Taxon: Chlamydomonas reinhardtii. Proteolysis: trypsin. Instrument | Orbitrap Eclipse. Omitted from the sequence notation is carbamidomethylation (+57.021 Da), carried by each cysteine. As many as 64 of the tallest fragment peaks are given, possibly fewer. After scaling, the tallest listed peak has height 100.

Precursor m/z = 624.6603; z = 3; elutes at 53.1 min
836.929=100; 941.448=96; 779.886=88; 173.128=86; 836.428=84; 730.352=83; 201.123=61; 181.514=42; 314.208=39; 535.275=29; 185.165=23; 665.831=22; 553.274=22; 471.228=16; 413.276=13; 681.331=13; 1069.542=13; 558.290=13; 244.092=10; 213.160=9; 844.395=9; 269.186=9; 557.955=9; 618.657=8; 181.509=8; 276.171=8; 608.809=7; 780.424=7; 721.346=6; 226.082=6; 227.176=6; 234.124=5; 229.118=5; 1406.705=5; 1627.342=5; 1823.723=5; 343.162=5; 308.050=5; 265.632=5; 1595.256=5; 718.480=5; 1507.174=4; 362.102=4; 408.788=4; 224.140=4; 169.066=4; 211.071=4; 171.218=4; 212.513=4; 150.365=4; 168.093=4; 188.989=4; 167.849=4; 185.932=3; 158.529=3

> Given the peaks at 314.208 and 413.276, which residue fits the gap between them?
The distance between the peaks is 99.068, which fits the residue mass of valine (V), 99.068.

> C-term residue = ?
Arginine, symbol R.

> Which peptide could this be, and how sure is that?
SLLVENFKPYGAGYTGR
Est. probability: 0.99
Other possibilities: none

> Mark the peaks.
173.13,a2+
185.17,internal LV-CO
201.12,b2+
213.16,internal LV
226.08,internal EN-H2O
227.18,internal LL
229.12,internal VE
244.09,internal EN
276.17,internal FK
314.21,b3+
343.16,internal VEN
413.28,b4+
471.23,y9++
535.28,y10++
553.27,y5+
557.96,y15+++
558.29,y15+++ 13C
608.81,y11++
618.66,prec-H2O+++
665.83,y12++
681.33,y7+
721.35,y13-H2O++
730.35,y13++
779.89,y14++
836.43,y15++
836.93,y15++ 13C
844.40,y8+
941.45,y9+
1069.54,y10+